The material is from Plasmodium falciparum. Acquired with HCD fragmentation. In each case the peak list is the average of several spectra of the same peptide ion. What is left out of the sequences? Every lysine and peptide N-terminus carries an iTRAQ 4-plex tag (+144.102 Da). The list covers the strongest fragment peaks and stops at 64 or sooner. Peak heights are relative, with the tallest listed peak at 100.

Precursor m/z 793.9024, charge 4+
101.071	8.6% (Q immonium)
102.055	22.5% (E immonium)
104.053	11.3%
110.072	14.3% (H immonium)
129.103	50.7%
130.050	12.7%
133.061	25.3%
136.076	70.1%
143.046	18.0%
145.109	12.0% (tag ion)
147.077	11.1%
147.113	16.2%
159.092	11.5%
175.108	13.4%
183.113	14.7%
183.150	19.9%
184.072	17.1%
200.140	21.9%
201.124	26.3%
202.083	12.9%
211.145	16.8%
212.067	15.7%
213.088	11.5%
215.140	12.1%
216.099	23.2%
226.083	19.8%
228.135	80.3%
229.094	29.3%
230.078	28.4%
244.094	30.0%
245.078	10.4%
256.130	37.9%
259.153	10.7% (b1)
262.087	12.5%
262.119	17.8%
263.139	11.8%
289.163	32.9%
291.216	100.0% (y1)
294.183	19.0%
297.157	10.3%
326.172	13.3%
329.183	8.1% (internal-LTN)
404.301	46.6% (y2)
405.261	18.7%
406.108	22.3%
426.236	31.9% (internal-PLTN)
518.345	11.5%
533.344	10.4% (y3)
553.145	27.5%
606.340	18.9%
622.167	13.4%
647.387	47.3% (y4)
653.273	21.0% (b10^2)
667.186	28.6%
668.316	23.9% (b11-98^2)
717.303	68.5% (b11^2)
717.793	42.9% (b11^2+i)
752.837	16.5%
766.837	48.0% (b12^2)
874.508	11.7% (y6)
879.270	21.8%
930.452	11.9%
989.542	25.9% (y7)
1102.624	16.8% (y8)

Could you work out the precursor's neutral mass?
Multiplying (m/z − 1.00728) by 4 gives a neutral mass of 3171.580 Da.

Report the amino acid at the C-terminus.
K, lysine.

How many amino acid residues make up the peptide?
25 residues.

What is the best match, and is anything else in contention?
NNS[Phospho]VQGHNTEQVPLTNIIDNINEIK
Conf.: 0.95
Also possible: none

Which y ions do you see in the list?
y1, y2, y3, y4, y6, y7 and y8.

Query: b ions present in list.
b1, b10, b11 and b12.